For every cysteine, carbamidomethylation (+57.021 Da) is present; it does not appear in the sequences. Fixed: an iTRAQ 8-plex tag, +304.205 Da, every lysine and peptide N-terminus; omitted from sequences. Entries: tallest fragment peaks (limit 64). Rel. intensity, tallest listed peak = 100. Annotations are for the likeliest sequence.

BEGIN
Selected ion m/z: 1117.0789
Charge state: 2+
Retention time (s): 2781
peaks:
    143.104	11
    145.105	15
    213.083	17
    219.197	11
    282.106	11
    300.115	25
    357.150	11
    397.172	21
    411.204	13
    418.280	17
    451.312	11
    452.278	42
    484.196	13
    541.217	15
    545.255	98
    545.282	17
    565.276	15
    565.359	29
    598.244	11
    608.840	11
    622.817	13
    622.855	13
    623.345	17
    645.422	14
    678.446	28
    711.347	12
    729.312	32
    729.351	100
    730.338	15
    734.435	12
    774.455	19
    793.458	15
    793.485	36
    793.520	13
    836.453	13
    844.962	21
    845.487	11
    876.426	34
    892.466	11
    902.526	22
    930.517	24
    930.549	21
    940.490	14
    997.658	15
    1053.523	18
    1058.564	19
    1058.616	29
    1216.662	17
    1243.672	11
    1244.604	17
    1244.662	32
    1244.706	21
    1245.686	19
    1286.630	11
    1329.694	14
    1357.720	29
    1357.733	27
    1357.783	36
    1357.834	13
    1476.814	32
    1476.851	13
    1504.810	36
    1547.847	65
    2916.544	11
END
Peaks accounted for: y(6) at 545.255 | y(8) +PS at 729.351 | y(9) +F at 876.426 | b(1) +F at 452.278 | b(2) +L at 565.359 | b(3) +L at 678.446 | b(4) +D at 793.485 | b(5) +H at 930.549 | b(8) +QGE at 1244.662 | b(9) +L at 1357.733 | b(10) +F at 1504.810 | b(12)++ +PS at 844.962 | b(12)-NH3++ at 836.453 | a(8) at 1216.662 | a(10) at 1476.814 | internal-PSPD at 397.172
Leading candidate: FLLDHQGELFPSPDSGGL (prob. 99%)
Mods: only the fixed ones
Calculated mass: 2232.1370 Da
Precursor error: +2.8 ppm
Bonds covered: 9 of 17
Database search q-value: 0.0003
Protein match: Rho GTPase activating protein 1 (ARHGAP1, A0ABI7XR39)
Location: 432-449
Taxon: Felis catus
Measured neutral mass: 2232.143 Da
Residues whose order the peaks leave open: Q6-E8, P11-S12, P13-L18

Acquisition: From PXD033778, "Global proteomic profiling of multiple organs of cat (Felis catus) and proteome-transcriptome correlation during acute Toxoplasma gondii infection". Species sampled: Felis catus. Experimental condition: time: 7 days post-infection. Proteolytic enzyme: trypsin. Instrument of acquisition: TripleTOF 5600.